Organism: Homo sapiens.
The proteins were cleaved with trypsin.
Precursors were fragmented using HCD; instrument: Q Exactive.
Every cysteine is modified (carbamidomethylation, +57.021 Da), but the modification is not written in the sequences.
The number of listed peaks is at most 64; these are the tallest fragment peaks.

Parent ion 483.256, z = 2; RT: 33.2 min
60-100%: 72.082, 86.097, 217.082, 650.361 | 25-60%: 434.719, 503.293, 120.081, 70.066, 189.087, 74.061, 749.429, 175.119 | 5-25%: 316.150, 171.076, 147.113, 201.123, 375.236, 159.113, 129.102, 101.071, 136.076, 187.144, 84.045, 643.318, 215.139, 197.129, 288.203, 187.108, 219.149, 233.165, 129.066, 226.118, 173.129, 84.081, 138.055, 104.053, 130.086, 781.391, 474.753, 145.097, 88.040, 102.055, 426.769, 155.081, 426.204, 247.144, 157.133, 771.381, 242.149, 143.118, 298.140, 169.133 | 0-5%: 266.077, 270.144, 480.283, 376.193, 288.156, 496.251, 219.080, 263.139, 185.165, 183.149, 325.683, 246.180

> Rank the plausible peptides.
- TDVFQSLR	very strong

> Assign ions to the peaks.
imm V 72.082, a1 74.061, imm Q-NH3 84.045, imm L/I 86.097, imm D 88.040, imm Q 101.071, imm F 120.081, internal SL-CO 173.129, y1 175.119, a2 189.087, internal SL 201.123, b2 217.082, internal VF-CO 219.149, internal VF 247.144, a3 288.156, y2 288.203, b3-H2O 298.140, b3 316.150, y5++ 325.683, y3 375.236, y4 503.293, y5 650.361, y6 749.429

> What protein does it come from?
Cytoplasmic FMR1-interacting protein 2 (CYFIP2, Q96F07), residues 1015 to 1022.

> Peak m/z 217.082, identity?
m/z 217.082 is b2: the first 2 residues (TD), charge 1+.

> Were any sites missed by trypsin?
None present.